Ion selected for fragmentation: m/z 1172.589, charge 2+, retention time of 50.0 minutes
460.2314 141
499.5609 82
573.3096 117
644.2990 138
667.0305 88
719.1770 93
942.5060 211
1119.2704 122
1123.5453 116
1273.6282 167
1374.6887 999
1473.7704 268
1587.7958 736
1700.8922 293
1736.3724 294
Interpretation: DTLGQEINVTCEVQQLLGNNR - fairly confident, 90%
Elemental formula: C96H162N30O36S
Intensity explained: 79%
Backbone bonds with an ion: 8 of 20
Species: Arabidopsis thaliana
Residues whose order the peaks leave open: D1-E6, C11-V13, Q14-L16, G18-R21
Annotated peaks: 460.2314 is y(4); 573.3096 is y(5); 644.2990 is b(6); 942.5060 is y(8); 1273.6282 is y(11); 1374.6887 is y(12); 1473.7704 is y(13); 1587.7958 is y(14); 1700.8922 is y(15)

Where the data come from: The sample is from Arabidopsis thaliana. The study asks how loss of ABC1 atypical kinases changes the protein composition of chloroplast plastoglobules and thylakoids in Arabidopsis. Wild type and null mutants abc1k1, abc1k3 and abc1k6 were grown on soil, and plastoglobule and thylakoid proteins were separated on two gels (biological replicates). Each lane was cut into gel slices and analysed by label-free LC-MS/MS. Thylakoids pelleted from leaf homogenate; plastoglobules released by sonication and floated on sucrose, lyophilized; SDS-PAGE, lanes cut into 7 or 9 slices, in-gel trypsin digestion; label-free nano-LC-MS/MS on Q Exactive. Proteolysis was carried out with trypsin. The instrument used was Q Exactive.